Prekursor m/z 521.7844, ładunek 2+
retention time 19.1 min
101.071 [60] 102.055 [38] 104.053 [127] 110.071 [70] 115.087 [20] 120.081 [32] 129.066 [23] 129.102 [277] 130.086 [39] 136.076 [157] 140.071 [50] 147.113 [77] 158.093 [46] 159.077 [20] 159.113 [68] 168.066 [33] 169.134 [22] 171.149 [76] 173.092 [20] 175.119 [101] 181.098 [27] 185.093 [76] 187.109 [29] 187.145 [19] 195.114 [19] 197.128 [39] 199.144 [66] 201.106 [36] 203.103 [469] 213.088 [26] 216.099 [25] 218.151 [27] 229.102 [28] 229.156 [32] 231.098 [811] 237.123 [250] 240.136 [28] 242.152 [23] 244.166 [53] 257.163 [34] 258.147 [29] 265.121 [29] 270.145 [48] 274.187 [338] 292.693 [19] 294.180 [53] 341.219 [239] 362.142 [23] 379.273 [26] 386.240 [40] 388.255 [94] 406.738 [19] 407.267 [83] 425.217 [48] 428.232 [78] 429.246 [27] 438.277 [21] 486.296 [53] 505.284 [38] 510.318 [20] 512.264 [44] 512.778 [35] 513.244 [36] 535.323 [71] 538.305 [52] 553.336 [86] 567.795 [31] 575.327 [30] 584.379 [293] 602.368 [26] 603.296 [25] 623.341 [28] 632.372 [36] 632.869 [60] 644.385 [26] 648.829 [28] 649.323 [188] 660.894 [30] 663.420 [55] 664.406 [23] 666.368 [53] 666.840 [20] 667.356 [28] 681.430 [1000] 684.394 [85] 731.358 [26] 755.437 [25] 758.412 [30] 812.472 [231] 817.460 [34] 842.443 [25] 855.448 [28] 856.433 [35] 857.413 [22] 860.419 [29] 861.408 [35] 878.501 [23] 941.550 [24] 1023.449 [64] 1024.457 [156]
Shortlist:
* TEMPPVIQK (prob. 99%)
Observed mass: 1041.554 Da | Order not fixed by the main ion series: T1-E2, I7-Q8
Peak identities: 101.071: imm Q, 102.055: imm E, 104.053: imm M, 129.102: y1-H2O, 130.086: y1-NH3, 147.113: y1, 169.134: PV-CO internal, 195.114: PP internal, 197.128: PV internal, 201.106: MP-CO internal, 203.103: a2, 213.088: b2-H2O, 229.102: MP internal, 231.098: b2, 242.152: IQ internal, 244.166: y4++, 257.163: y2-H2O, 258.147: y2-NH3, 292.693: y5++, 294.180: PPV internal, 341.219: y6++, 362.142: b3, 388.255: y3, 406.738: y7++, 407.267: PPVI internal, 512.778: parent-H2O++, 535.323: PPVIQ internal, 584.379: y5, 664.406: y6-NH3, 681.430: y6, 812.472: y7

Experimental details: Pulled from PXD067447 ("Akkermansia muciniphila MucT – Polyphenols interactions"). Species: Akkermansia muciniphila ATCC BAA-835. Recorded for this sample: strain: MucT (ATCC BAA-835); material: cells; medium: basal medium; treatment: vehicle control; time: 12 h. The proteins underwent trypsin digestion. Instrument: Orbitrap Exploris 480, HCD.